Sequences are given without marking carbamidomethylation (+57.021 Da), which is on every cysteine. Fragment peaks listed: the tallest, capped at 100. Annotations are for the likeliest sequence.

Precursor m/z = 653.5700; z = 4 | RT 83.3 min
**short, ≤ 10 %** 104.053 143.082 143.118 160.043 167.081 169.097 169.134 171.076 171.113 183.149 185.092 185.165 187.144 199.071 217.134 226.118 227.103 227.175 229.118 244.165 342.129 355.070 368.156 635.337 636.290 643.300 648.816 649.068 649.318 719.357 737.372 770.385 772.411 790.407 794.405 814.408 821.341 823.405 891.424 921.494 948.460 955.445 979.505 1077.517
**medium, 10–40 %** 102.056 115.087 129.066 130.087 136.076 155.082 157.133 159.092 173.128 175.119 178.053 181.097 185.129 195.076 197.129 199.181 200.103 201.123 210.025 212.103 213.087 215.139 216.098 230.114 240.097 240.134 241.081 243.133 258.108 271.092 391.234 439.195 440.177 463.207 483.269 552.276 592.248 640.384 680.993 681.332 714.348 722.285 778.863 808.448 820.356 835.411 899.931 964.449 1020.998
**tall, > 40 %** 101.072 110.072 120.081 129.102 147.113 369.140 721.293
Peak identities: a1 at 101.072, imm(E) at 102.056, imm(H) at 110.072, y1 at 175.119, a2 at 230.114, b2-H2O at 240.097, b2-NH3 at 241.081, b2 at 258.108, b3-H2O at 368.156, b3-NH3 at 369.140, b4-H2O at 439.195, b4-NH3 at 440.177, y3 at 463.207, b5-H2O at 552.276, y4 at 592.248, y10(2+) at 636.290, y15(3+) at 643.300, precursor-H2O(4+) at 648.816, precursor-NH3(4+) at 649.068, precursor-NH3(4+) isotope at 649.318, y16(3+) at 680.993, y16(3+) isotope at 681.332, y11(2+) at 714.348, y5 at 721.293, y12(2+) at 778.863, b7-H2O at 794.405, y6 at 820.356, b14-NH3(2+) at 823.405, y13(2+) at 835.411, y14-NH3(2+) at 891.424, y14(2+) at 899.931, y7 at 948.460, y15-H2O(2+) at 955.445, y15(2+) at 964.449, y16(2+) at 1020.998, y8 at 1077.517
Potential peptides:
  QEQALLEEIERHGEKVEECQR selected as M+1 90%
Modified residues: only the fixed ones
Formula: C107H176N34O40S
Intensity explained: 43%
Bond coverage: 15 of 20
From protein: Plectin (PLEC, Q15149)
Stretches of unproven order: Q1-E2, Q3-L5, H12-G13, C19-Q20

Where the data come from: The sample was obtained from Homo sapiens. Proteolysis: trypsin. Fragmentation by HCD.